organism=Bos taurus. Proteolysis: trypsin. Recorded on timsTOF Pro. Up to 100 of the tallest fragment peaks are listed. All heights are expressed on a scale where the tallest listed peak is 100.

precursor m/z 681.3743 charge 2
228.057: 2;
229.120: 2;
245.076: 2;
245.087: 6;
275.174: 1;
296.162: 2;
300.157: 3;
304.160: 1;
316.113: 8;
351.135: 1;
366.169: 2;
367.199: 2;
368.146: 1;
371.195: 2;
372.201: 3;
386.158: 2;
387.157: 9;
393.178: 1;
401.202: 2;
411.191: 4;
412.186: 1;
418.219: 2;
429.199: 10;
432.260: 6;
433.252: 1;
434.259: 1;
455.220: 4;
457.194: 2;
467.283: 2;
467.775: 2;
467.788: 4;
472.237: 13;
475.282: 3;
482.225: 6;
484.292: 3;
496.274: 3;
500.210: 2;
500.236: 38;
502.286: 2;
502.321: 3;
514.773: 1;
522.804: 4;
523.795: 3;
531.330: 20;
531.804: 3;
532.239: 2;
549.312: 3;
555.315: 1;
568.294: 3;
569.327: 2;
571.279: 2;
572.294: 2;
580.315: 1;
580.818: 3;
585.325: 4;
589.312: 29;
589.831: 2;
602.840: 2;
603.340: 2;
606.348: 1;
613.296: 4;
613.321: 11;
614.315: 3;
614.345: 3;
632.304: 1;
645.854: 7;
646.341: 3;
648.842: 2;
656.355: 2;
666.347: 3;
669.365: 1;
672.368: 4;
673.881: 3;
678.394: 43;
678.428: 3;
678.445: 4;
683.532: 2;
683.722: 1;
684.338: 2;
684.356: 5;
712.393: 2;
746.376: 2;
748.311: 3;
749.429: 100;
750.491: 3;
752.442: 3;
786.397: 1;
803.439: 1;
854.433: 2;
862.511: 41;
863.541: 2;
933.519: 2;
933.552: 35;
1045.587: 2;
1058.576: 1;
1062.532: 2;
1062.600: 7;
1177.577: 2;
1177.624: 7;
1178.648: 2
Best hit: EDALALAREVFK
Match confidence: low
Other contenders: EDALLAAREVFK (very low)
Assigned peaks for the first candidate: {"749.43": "y6", "678.39": "y5", "862.51": "y7", "500.24": "b5", "933.55": "y8", "472.24": "a5", "613.32": "b6", "429.20": "b4", "316.11": "b3", "482.23": "b5-H2O", "684.36": "b7", "585.33": "a6", "672.37": "p-H2O^2", "411.19": "b4-H2O", "300.16": "internal DAL", "666.35": "b7-H2O", "229.12": "internal EV", "401.20": "a4", "245.08": "b2", "467.28": "y8^2", "371.20": "internal DALA"}